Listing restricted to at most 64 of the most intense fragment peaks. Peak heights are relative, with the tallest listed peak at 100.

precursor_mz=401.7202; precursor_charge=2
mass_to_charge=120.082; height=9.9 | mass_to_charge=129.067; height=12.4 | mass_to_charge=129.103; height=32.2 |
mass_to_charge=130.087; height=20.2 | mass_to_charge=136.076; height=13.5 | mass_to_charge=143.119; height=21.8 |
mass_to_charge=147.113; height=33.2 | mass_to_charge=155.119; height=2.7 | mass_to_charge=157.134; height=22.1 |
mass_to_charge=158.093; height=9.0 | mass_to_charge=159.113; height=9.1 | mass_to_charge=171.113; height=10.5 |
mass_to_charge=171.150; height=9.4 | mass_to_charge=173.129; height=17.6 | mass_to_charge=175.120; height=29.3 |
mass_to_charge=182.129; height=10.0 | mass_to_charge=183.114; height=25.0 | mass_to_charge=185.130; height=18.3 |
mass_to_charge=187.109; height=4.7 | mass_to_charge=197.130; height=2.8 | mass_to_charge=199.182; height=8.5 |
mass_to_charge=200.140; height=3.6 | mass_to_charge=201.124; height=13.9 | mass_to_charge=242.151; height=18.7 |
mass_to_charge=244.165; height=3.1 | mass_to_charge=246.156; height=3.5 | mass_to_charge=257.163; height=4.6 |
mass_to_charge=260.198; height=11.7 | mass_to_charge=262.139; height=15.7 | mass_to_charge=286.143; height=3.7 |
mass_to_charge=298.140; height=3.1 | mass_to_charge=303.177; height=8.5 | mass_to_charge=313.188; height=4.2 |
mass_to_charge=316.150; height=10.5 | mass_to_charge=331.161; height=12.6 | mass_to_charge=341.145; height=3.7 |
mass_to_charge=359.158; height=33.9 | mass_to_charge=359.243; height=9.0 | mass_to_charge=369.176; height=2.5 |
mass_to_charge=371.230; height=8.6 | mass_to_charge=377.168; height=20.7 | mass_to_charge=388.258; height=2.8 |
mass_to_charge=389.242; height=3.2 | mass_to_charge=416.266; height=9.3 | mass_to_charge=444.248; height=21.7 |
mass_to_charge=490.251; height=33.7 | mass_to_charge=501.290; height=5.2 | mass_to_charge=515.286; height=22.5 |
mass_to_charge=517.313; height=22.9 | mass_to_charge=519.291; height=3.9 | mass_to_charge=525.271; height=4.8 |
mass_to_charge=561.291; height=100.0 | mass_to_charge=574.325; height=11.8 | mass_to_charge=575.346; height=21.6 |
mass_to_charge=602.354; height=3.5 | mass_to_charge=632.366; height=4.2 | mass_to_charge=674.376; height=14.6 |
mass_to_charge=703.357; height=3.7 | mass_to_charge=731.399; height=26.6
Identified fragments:
129.07 b(2)
129.10 y(1)-H2O
130.09 y(1)-NH3
143.12 internal GI-CO
147.11 y(1)
157.13 internal IA-CO
171.11 internal GI
185.13 internal IA
242.15 b(3)
262.14 y(2)
313.19 b(4)
359.16 y(3)-H2O
377.17 y(3)
490.25 y(4)
561.29 y(5)
674.38 y(6)
731.40 y(7)
Proposed peptides:
1) AGIALS(fo)DK | good, 90%
Elemental formula: C34H59N9O13; Theoretical neutral mass: 801.4232 Da; Intensity explained: 53%; Bonds covered: 7 of 7; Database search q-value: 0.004; Observed mass: 801.426 Da; Order not shown by the fragments: none

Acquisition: The sample originates from Arabidopsis thaliana. Soluble protein extracts from 6-day-old seedlings grown on plates with or without the plastid translation inhibitor lincomycin were analysed by DDA proteomics to find chloroplast transit peptide fragments. Wild type and gun1 mutants were compared; the runs here are wild type (Col-0) only. Recorded for this sample: strain: Col-0; genotype: wild type; material: seedlings (cotyledons); treatment: none (no lincomycin); time: 6 days after sowing; extract: soluble protein fraction. For digestion, trypsin was used. Spectra were acquired on Q Exactive.